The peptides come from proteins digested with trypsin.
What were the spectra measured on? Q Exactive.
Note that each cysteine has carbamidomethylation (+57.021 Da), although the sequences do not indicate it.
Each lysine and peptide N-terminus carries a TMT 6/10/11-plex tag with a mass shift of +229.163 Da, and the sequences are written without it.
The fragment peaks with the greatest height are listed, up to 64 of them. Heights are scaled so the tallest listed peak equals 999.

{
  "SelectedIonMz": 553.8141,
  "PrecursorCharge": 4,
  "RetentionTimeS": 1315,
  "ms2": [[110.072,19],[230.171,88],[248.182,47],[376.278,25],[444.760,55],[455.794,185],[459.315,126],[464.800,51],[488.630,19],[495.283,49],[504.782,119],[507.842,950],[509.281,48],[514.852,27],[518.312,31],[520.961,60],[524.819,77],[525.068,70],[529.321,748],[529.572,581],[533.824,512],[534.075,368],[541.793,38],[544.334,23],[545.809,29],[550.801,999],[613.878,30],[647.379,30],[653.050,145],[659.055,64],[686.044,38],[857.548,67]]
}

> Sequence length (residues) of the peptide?
Residues: 13.

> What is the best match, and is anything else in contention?
1. TVNSTRET(ph)PPKSK (firm, 99%)

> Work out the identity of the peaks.
550.801: b8-98^2 | 507.842: y5^2 | 529.321: precursor-98^4 | 529.572: precursor-98^4 iso1 | 459.315: y4^2 | 230.171: intact tag | 444.760: b6^2 | 509.281: b7^2 | 613.878: y7-98^2 | 376.278: y1 | 544.334: b3